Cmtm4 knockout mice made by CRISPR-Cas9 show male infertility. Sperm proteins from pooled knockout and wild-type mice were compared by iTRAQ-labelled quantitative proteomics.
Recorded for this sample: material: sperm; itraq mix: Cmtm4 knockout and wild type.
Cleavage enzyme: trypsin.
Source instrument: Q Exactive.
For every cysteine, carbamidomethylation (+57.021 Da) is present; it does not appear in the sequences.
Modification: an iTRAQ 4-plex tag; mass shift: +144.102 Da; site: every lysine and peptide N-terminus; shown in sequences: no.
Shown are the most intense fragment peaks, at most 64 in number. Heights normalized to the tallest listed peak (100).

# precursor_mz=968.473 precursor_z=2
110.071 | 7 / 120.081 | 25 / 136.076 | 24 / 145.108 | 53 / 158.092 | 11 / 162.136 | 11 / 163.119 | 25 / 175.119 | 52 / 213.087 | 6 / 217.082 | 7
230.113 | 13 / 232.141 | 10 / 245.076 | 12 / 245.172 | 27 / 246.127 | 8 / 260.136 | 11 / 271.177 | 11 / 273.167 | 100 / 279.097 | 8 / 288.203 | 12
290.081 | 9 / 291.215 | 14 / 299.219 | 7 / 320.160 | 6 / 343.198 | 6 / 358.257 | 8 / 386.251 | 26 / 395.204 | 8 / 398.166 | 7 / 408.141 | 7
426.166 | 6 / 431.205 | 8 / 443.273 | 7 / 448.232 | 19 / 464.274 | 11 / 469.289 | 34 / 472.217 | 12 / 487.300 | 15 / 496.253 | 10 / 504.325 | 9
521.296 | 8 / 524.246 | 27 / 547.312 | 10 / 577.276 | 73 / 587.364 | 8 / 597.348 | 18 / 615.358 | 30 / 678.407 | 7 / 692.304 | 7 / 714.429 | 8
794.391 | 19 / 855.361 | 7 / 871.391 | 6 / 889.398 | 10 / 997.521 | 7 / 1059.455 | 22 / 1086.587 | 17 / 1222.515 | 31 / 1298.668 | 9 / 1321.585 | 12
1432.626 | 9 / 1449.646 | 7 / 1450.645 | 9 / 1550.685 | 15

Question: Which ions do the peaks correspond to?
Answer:
  175.119 y1 +R
  288.203 y2 +L
  448.232 y3 +C
  577.276 y4 +E
  692.304 y5 +D
  855.361 y6 +Y
  1059.455 y8 +GF
  1222.515 y9 +Y
  1321.585 y10 +V
  1449.646 y11 +Q
  1550.685 y12 +T
  273.167 b1 +Q
  386.251 b2 +I
  487.300 b3 +T
  615.358 b4 +Q
  714.429 b5 +V
  158.092 y1-NH3
  271.177 y2-NH3
  431.205 y3-NH3
  1432.626 y11-NH3
  469.289 b3-H2O
  597.348 b4-H2O
  245.172 a1
  358.257 a2
  587.364 a4
  217.082 int DE-CO
  230.113 int TQ
  245.076 int DE
  279.097 int YD
  290.081 int EC
  320.160 int VYG
  343.198 int ITQ
  408.141 int YDE
  426.166 int FYD
  120.081 F immonium
  136.076 Y immonium
  145.108 cleaved tag
  1450.645 y11 M+1

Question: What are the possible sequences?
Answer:
1) QITQVYGFYDECLR	confident

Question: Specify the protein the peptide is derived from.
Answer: Serine/threonine-protein phosphatase 4 catalytic subunit (Ppp4c, P97470), residues 119 to 132 (other genes whose proteins hold it: 2).

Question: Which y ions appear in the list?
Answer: y1, y2, y3, y4, y5, y6, y8, y9, y10, y11 and y12.

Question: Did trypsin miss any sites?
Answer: Zero missed sites.

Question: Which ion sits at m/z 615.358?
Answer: The peak at m/z 615.358 is assigned to b4, which represents the first 4 residues (QITQ), charge 1+.